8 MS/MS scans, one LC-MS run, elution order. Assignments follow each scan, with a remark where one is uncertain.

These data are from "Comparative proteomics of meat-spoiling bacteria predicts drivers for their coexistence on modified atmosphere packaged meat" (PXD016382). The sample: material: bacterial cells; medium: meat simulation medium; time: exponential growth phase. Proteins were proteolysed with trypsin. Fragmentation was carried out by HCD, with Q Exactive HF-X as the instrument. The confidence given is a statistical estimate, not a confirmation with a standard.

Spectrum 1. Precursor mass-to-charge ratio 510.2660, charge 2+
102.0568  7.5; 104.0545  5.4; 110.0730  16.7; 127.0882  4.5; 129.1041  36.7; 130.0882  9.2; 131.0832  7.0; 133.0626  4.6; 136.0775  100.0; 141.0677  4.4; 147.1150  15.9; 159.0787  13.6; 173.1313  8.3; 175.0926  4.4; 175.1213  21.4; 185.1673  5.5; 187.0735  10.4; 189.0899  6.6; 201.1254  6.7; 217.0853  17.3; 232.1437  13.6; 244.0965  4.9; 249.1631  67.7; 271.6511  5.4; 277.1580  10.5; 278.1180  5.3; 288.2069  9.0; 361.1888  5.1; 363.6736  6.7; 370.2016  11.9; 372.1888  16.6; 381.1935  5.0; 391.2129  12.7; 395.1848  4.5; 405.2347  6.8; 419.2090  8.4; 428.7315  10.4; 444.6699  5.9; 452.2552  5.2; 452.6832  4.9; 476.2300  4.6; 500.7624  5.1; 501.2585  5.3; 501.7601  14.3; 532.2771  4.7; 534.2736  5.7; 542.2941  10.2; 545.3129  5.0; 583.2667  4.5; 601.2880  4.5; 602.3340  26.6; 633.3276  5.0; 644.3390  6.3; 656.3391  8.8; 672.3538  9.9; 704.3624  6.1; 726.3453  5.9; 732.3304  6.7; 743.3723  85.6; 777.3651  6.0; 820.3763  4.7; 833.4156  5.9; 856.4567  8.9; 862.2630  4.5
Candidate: YISNHMVR
Estimated confidence: near certain
Alternatives: none
Chemical formula: C44H70N14O12S
Intensity explained: 52%
Annotated peaks:
imm. M: 104.0545
imm. H: 110.0730
imm. Y: 136.0775
int(IS-CO): 173.1313
y1: 175.1213
int(IS): 201.1254
a2: 249.1631
y4^2+: 271.6511
b2: 277.1580
y6-NH3^2+: 363.6736
y6^2+: 372.1888
y3: 405.2347
y7^2+: 428.7315
p-H2O^2+: 501.2585
y4: 542.2941
y5: 656.3391
y6-NH3: 726.3453
y6: 743.3723
y7: 856.4567

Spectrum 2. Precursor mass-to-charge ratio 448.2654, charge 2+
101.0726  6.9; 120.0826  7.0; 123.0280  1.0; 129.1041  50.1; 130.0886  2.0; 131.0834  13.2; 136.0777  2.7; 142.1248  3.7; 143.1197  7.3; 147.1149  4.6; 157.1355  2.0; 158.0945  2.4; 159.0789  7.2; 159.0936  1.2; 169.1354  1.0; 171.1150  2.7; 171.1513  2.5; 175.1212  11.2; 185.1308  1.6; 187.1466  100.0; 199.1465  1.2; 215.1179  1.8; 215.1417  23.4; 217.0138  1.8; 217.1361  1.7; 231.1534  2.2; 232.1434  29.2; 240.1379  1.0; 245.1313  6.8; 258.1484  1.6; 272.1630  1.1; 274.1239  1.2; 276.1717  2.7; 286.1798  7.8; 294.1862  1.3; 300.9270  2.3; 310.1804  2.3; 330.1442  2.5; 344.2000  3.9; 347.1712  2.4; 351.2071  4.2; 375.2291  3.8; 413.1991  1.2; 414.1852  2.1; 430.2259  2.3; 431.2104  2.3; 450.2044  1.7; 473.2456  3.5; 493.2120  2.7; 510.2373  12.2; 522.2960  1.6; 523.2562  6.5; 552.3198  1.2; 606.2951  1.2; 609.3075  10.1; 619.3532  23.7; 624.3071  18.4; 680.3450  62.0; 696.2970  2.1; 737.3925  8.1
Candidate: FKPFVEK isolated at M+1
Estimated confidence: likely
Alternatives: none
Annotated peaks:
imm. F: 120.0826
y1-H2O: 129.1041
y1-NH3: 130.0886
y1: 147.1149
y2-H2O: 258.1484
b2: 276.1717
b5^2+: 310.1804
y3: 375.2291
y4: 522.2960
b5: 619.3532

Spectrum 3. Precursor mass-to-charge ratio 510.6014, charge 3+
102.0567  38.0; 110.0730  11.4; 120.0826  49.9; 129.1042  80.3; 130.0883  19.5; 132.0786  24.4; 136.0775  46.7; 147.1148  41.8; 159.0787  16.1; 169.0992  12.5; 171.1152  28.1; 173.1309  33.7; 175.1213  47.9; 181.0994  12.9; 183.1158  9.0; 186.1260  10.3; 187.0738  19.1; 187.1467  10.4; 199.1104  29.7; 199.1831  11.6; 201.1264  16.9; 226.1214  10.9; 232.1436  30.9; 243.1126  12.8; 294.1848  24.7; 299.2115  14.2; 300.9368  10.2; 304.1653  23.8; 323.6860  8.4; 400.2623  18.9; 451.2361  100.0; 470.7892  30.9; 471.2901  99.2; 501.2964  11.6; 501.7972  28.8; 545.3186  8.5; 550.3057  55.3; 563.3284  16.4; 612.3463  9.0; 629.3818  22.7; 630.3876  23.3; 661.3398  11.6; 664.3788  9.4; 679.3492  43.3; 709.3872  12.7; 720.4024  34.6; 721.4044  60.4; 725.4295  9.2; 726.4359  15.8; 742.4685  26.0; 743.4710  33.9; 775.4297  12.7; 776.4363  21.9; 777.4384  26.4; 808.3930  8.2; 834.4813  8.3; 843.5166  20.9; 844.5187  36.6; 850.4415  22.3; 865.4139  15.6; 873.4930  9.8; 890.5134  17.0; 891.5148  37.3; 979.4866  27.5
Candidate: KGTLYTGEEVFER isolated at M+1
Estimated confidence: near certain
Alternatives: none
Chemical formula: C68H105N17O23
Intensity explained: 39%
Annotated peaks:
imm. E: 102.0567
imm. F: 120.0826
imm. Y: 136.0775
b2-NH3: 169.0992
y1: 175.1213
b2: 186.1260
y3^2+: 226.1214
y2: 304.1653
b6-H2O^2+: 323.6860
b4: 400.2623
y3: 451.2361
b5-H2O: 545.3186
y4: 550.3057
b5: 563.3284
y5-H2O: 661.3398
b6: 664.3788
y5: 679.3492
b7: 721.4044
y6: 808.3930
b8: 850.4415
y7: 865.4139
b9: 979.4866

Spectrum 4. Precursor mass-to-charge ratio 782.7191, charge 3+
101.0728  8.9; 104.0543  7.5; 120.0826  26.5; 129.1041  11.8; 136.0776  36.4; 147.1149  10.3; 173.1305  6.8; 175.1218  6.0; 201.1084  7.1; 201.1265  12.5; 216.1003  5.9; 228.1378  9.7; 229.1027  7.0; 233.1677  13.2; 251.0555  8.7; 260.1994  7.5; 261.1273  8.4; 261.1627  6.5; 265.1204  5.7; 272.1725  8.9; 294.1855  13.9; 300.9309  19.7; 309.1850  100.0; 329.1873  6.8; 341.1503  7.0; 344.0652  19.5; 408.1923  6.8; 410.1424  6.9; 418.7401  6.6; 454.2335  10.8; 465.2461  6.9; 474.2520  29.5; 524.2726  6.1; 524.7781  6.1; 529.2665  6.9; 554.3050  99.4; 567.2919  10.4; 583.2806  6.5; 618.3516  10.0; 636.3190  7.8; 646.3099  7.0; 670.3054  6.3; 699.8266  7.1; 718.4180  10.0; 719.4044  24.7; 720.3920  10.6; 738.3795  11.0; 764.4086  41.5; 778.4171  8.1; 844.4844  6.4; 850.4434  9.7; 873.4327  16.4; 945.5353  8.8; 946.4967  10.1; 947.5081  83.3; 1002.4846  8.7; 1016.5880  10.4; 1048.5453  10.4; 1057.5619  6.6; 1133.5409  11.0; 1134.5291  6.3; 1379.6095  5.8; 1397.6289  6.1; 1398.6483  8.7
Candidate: VDKLHMYDMYTPMTGEATIK isolated at M+2
Estimated confidence: very likely
Alternatives: none
Chemical formula: C103H162N24O32S3
Intensity explained: 29%
Protein's organism: Carnobacterium divergens
Annotated peaks:
imm. M: 104.0543
y1-H2O: 129.1041
imm. Y: 136.0776
y1: 147.1149
y2: 260.1994
y9-H2O^2+: 465.2461
y9^2+: 474.2520
y10^2+: 524.7781
y6: 618.3516
y7: 719.4044
y8: 850.4434
y9: 947.5081
b8: 1002.4846
y10: 1048.5453
b11: 1397.6289

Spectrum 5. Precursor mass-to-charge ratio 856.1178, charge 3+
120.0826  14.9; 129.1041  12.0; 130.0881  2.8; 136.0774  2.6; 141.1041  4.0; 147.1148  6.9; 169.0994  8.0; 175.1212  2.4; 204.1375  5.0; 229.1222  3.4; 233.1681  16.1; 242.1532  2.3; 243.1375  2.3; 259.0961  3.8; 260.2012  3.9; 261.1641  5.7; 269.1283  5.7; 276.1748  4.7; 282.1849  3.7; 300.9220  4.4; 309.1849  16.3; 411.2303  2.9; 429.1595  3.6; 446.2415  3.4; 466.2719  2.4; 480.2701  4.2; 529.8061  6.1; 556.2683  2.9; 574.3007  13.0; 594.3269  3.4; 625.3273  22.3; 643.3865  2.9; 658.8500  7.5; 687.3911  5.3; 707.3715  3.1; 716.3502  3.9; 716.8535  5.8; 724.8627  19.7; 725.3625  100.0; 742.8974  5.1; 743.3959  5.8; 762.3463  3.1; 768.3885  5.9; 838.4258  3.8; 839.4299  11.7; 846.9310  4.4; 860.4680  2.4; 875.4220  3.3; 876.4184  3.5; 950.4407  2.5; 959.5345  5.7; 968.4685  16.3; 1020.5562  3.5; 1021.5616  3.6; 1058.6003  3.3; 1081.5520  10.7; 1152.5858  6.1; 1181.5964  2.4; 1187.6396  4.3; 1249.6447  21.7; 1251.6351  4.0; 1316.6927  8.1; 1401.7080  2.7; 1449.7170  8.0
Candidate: FKKPTEEVVEEPAIEASEEYLK isolated at M+1
Estimated confidence: near certain
Alternatives: none
Chemical formula: C116H181N25O40
Intensity explained: 43%
Protein's organism: Carnobacterium divergens
Annotated peaks:
imm. F: 120.0826
y1-H2O: 129.1041
y1-NH3: 130.0881
imm. Y: 136.0774
y1: 147.1148
y2: 260.2012
b2: 276.1748
int(PAI): 282.1849
int(EPAI): 411.2303
b8^2+: 480.2701
b9^2+: 529.8061
int(PTEEV): 556.2683
b10^2+: 594.3269
y11^2+: 625.3273
b11^2+: 658.8500
b12^2+: 707.3715
b13^2+: 742.8974
b13^2+ M+1: 743.3959
y6: 768.3885
y7: 839.4299
b7: 860.4680
b8: 959.5345
y8: 968.4685
b9: 1058.6003
y9: 1081.5520
y10: 1152.5858
b10: 1187.6396
y11: 1249.6447
b11: 1316.6927

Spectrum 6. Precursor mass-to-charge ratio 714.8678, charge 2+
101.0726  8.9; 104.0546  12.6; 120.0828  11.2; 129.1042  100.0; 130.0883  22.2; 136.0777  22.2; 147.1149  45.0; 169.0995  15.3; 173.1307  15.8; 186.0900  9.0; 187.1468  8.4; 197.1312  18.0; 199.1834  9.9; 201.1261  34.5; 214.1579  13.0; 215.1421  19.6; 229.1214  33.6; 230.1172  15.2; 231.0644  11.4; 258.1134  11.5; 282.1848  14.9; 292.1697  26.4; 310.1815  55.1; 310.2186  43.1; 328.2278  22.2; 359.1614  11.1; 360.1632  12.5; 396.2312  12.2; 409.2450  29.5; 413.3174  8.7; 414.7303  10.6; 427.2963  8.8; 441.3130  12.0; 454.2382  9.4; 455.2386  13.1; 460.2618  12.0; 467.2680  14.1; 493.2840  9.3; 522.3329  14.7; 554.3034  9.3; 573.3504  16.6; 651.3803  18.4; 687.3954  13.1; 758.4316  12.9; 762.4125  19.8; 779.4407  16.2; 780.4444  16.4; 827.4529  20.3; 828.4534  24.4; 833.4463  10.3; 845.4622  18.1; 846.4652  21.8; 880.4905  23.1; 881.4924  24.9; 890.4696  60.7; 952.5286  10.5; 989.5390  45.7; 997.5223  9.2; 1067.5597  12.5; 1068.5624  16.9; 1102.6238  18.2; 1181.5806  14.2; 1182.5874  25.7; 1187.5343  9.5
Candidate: DLMANGAYVAFQK isolated at M+1
Estimated confidence: likely
Alternatives: none
Annotated peaks:
imm. Q: 101.0726
imm. M: 104.0546
imm. F: 120.0828
y1-H2O: 129.1042
y1-NH3: 130.0883
imm. Y: 136.0777
y1: 147.1149
a2: 201.1261
b2: 229.1214
b3: 360.1632
y4: 493.2840
y9: 997.5223
y10: 1068.5624
y11-NH3: 1182.5874

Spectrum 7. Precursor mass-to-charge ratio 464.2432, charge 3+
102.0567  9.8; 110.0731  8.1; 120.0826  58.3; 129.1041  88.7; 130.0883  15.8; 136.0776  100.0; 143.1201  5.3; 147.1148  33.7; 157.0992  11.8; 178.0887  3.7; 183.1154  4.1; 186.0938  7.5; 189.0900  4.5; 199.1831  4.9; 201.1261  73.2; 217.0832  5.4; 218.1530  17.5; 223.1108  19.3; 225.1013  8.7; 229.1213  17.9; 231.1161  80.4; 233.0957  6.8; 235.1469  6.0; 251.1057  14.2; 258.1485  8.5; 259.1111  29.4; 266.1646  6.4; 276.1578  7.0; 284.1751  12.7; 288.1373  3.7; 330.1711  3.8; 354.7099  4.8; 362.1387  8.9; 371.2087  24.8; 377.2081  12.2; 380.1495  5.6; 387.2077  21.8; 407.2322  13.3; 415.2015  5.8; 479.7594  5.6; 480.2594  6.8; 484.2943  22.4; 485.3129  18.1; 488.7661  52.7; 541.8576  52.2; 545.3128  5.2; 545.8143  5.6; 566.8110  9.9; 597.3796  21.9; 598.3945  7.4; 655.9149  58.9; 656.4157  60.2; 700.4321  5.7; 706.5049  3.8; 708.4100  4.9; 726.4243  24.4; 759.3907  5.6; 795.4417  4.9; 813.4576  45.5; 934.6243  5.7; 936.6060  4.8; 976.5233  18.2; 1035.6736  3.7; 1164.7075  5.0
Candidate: [Glu->pyro-Glu]-EFGVYSELLSHK
Estimated confidence: likely
Alternatives: none
Annotated peaks:
imm. E: 102.0567
imm. H: 110.0731
imm. F: 120.0826
y1-H2O: 129.1041
y1-NH3: 130.0883
imm. Y: 136.0776
y1: 147.1148
int(GV): 157.0992
int(LS-H2O): 183.1154
int(SE-CO): 189.0900
int(LS): 201.1261
int(SE): 217.0832
int(YS-CO): 223.1108
int(SH): 225.1013
a2: 231.1161
int(YS-H2O): 233.0957
int(YS): 251.1057
b2: 259.1111
y2-H2O: 266.1646
y2: 284.1751
a3: 288.1373
int(SEL): 330.1711
y6-H2O^2+: 354.7099
int(YSE-H2O): 362.1387
y3: 371.2087
int(YSE): 380.1495
a4: 387.2077
y7^2+: 407.2322
b4: 415.2015
y8-H2O^2+: 479.7594
y8-H2O^2+ M+1: 480.2594
y4: 484.2943
y8^2+: 488.7661
y10^2+: 566.8110
y5: 597.3796
y6-H2O: 708.4100
y6: 726.4243
y7-H2O: 795.4417
y7: 813.4576
y8: 976.5233

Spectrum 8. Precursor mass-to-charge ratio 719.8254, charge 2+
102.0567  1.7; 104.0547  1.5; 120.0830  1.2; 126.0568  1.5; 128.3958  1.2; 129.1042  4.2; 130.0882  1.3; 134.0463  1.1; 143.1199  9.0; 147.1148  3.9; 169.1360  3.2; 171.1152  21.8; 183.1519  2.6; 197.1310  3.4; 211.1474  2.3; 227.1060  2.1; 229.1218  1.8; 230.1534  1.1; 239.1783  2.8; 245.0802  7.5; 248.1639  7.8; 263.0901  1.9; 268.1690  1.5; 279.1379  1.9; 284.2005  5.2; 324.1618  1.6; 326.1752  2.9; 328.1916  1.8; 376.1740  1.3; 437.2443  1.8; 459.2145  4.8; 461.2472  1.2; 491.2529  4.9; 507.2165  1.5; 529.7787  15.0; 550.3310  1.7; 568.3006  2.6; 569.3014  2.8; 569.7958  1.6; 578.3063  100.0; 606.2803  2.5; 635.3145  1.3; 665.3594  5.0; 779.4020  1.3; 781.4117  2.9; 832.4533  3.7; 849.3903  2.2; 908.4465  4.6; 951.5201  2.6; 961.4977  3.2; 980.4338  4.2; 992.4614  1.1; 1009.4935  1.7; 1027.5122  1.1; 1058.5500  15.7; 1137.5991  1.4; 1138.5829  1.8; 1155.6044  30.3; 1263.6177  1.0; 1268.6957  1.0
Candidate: DTEKPFMMPVED
Estimated confidence: likely
Alternatives: none
Annotated peaks:
imm. E: 102.0567
imm. M: 104.0547
imm. F: 120.0830
y1: 134.0463
y2-H2O: 245.0802
y2: 263.0901
y4: 459.2145
b7: 849.3903
b8: 980.4338